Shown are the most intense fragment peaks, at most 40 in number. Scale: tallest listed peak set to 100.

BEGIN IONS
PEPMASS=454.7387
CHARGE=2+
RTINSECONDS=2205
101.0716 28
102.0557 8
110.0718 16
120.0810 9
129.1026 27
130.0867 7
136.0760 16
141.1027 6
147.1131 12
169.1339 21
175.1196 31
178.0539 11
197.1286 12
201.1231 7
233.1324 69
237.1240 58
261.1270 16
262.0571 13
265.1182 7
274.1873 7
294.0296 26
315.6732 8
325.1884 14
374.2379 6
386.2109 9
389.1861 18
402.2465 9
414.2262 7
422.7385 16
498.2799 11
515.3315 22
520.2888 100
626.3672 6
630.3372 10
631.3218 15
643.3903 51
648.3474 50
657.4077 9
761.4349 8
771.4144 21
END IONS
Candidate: M[Oxidation]IQPFTR [high, 98%]
Modified residues: oxidation on M1 | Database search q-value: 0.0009 | Neutral mass: 907.463 Da | Order not shown by the fragments: P4-T6
Ions assigned: 520.2888 (y(4)), 233.1324 (a(2)), 648.3474 (y(5)), 175.1196 (y(1)), 101.0716 (imm(Q)), 389.1861 (b(3)), 261.1270 (b(2)), 422.7385 (parent-CH4SO^2), 631.3218 (y(5)-NH3), 325.1884 (b(3)-CH4SO), 197.1286 (b(2)-CH4SO), 630.3372 (y(5)-H2O), 120.0810 (imm(F)), 315.6732 (y(5)-H2O^2), 761.4349 (y(6))

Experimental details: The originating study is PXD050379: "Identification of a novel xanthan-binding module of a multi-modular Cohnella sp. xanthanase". organism=Cohnella sp. A xanthan-degrading Cohnella sp. isolate from spoiled food thickener was grown on LB, glucose mineral medium or xanthan mineral medium. Culture supernatant secretomes (three biological replicates per medium) were compared by label-free proteomics to find xanthan-induced enzymes, leading to the xanthanase CspXan9 and its novel CBM66 xanthan-binding module. Peptides were produced with trypsin as the protease. Fragmentation: HCD; instrument: Q Exactive HF.